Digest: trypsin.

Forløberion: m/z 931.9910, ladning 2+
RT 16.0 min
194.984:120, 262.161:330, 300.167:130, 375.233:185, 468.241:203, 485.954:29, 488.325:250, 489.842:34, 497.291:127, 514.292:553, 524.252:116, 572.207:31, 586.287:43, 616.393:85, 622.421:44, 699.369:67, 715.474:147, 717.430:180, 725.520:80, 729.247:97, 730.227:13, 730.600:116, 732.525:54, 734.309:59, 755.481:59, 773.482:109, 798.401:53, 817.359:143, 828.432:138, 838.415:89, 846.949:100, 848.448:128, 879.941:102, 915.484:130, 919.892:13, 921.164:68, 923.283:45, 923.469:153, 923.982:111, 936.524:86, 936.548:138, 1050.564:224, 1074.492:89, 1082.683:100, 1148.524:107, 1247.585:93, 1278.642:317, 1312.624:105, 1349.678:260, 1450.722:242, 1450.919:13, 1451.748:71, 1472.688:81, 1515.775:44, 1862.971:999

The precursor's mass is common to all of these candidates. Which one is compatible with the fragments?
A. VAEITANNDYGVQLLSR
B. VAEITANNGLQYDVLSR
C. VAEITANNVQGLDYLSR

Choose A, VAEITANNDYGVQLLSR.

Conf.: near certain
Peak identities: 375.233 (y3), 488.325 (y4), 514.292 (b5), 699.369 (b7), 838.415 (y15-NH3(2+)), 923.469 (parent-NH3(2+)), 1050.564 (y9), 1074.492 (b10-NH3), 1148.524 (b11), 1247.585 (b12), 1278.642 (y11), 1349.678 (y12), 1450.722 (y13), 1862.971 (parent)